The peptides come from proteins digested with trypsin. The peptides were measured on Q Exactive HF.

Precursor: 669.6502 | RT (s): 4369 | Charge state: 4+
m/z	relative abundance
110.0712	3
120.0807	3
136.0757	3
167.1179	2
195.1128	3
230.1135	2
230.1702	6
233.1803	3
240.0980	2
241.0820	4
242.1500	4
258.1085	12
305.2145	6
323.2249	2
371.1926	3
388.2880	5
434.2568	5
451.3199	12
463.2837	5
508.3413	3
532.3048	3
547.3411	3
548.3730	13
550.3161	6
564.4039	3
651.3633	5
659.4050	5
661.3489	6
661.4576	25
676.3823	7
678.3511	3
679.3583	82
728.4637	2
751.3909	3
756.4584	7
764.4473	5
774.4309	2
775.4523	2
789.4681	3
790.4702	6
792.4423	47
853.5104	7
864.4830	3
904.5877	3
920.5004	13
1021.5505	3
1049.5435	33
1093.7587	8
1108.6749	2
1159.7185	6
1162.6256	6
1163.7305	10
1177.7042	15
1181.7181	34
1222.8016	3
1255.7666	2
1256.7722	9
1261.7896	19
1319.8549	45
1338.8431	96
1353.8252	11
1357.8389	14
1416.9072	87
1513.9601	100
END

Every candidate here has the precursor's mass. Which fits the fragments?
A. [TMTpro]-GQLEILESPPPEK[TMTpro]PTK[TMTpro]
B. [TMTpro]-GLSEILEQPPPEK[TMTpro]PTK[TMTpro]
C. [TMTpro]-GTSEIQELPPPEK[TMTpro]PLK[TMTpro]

C, sequence [TMTpro]-GTSEIQELPPPEK[TMTpro]PLK[TMTpro].

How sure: 99%
Fragment matches: 167.1179 (internal-PP-CO) | 195.1128 (internal-PP) | 230.1135 (internal-QE-CO) | 240.0980 (internal-QE-H2O) | 242.1500 (internal-IQ) | 258.1085 (internal-QE) | 305.2145 (tag ion) | 371.1926 (internal-EIQ) | 451.3199 (y1) | 463.2837 (b2) | 532.3048 (b3-H2O) | 550.3161 (b3) | 564.4039 (y2) | 651.3633 (a4) | 659.4050 (internal-PEK[TMTpro]) | 661.3489 (b4-H2O) | 661.4576 (y3) | 679.3583 (b4) | 756.4584 (internal-PPEK[TMTpro]) | 764.4473 (a5) | 774.4309 (b5-H2O) | 792.4423 (b5) | 853.5104 (internal-PPPEK[TMTpro]) | 920.5004 (b6) | 1021.5505 (a7) | 1049.5435 (b7) | 1093.7587 (y4) | 1162.6256 (b8) | 1222.8016 (y5) | 1319.8549 (y6) | 1416.9072 (y7) | 1513.9601 (y8)